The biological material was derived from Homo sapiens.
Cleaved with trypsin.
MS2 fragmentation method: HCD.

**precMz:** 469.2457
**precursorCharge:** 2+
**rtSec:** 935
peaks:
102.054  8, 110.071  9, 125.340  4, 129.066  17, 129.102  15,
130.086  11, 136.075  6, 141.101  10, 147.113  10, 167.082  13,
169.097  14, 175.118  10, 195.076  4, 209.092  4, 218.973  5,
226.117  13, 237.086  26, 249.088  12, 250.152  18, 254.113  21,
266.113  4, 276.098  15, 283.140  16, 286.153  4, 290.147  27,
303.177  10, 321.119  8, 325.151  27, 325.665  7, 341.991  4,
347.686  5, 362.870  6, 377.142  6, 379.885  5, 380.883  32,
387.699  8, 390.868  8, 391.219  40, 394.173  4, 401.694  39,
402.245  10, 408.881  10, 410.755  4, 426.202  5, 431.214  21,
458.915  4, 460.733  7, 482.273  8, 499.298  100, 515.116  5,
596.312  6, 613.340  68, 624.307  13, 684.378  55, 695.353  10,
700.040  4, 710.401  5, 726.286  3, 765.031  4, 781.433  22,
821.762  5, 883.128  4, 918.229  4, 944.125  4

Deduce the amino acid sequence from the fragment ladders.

The precursor ion (m/z 469.2457, charge 2+) has a neutral mass of 936.477 Da.

y series, read from the C-terminus, starting from water plus a proton (19.018):
y1 175.118: +156.100 = R
y2 303.177: +128.059 = Q
y3 402.245: +99.068 = V
y4 499.298: +97.053 = P
y5 613.340: +114.042 = N
y6 684.378: +71.038 = A
y7 781.433: +97.055 = P
Last y ion to whole peptide (MH+): 156.05 = N with the terminal +42.01

Reading from the N-terminal end, the b series starts at a proton (1.007):
b 254.113: +253.106 = a gap that this step does not resolve
b 325.151: +71.038 = A

Peptide matched to the spectrum: (+42.01)-NPANPVQR, computed mass 936.478 Da.

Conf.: confident
Identified fragments:
499.298  y4
613.340  y5
684.378  y6
391.219  y7^2
325.151  b3
237.086  b2-17
781.433  y7
254.113  b2
250.152  y4^2
129.066  a1
283.140  int PAN
169.097  int PA
226.117  a2
402.245  y3
141.101  int PA-28
303.177  y2
175.118  y1
482.273  y4-17
460.733  p-17^2
596.312  y5-17
286.153  y2-17